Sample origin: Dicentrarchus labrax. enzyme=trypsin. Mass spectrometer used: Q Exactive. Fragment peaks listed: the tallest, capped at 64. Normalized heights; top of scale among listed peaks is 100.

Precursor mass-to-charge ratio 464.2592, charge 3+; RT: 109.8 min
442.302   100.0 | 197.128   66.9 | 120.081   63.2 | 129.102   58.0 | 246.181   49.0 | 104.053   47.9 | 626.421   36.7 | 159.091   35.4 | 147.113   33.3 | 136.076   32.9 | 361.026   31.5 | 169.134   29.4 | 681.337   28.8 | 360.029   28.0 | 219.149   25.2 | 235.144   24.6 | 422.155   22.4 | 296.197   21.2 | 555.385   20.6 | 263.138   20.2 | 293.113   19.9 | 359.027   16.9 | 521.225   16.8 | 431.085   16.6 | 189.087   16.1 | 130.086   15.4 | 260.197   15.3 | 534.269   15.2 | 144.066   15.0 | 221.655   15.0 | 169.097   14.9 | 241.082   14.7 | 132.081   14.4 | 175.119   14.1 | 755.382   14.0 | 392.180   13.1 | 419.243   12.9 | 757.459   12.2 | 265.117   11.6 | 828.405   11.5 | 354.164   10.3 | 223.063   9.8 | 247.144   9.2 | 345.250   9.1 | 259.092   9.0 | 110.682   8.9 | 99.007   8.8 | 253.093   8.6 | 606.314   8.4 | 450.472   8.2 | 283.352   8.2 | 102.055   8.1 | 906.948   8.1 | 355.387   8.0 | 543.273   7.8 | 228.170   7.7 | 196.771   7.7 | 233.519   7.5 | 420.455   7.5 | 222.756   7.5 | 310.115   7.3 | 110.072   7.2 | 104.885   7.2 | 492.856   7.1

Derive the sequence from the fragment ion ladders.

The 3+ precursor at m/z 464.2592 corresponds to a neutral mass of 1389.756 Da.

y ions in order from the C-terminus, measured from water plus a proton (19.018):
y1 147.113: +128.095 = K
y2 246.181: +99.068 = V
y3 345.250: +99.069 = V
y4 442.302: +97.052 = P
y5 555.385: +113.083 = L/I
y6 626.421: +71.036 = A
y7 757.459: +131.038 = M
From the final y ion to the whole peptide (MH+): 633.30 = an open gap

From the N-terminus, the b series, with one proton (1.007) as its origin:
b2 263.138: +262.131 = a gap (could be V + Y, in either order)
b3 392.180: +129.042 = E
b4 521.225: +129.045 = E

The complement of y 757.459 lies 113.09 from b 521.225: L/I

That gives [262.131 Da]EELMALPVVK; these steps do not settle the rest. Any L could be I.

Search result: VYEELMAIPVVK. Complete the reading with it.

- VY: calculated 262.132, observed 262.131
Total: 1389.758 Da calculated, 1389.756 Da from the precursor.

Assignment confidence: 99%
Peak assignments: 442.302: y(4) | 129.102: y(1)-H2O | 246.181: y(2) | 104.053: M immonium | 626.421: y(6) | 147.113: y(1) | 136.076: Y immonium | 235.144: a(2) | 422.155: int(YEE) | 296.197: int(PVV) | 555.385: y(5) | 263.138: b(2) | 521.225: b(4) | 130.086: y(1)-NH3 | 221.655: y(4)++ | 392.180: b(3) | 757.459: y(7) | 345.250: y(3) | 102.055: E immonium | 228.170: y(2)-H2O